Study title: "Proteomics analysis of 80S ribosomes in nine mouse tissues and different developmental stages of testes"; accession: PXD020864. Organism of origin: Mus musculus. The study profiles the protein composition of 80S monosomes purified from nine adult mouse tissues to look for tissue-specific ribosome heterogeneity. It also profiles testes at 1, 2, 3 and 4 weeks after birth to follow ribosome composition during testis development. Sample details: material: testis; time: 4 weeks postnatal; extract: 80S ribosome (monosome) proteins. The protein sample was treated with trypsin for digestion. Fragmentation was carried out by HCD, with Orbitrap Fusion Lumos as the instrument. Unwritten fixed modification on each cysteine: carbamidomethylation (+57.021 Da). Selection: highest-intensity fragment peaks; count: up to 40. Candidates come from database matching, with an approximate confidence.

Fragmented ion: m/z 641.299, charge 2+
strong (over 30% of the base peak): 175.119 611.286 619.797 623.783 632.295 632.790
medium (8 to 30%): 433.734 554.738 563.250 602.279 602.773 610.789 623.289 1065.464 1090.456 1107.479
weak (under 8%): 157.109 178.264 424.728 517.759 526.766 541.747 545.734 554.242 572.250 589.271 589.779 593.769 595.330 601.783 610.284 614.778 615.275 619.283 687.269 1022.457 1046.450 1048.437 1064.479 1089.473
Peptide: [+43.0058]-GEADRDTYRR (80%) / none of these (20%)
Assigned peaks: y1 175.119, y4 595.330, y6^2 433.734, y8^2 526.766, b6 687.269, b9 1107.479, b9^2 554.242, y1-18 157.109, y6-18^2 424.728, y8-18^2 517.759, b9-18 1089.473, b9-17 1090.456, b9-17^2 545.734, parent-18^2 632.295, parent-17^2 632.790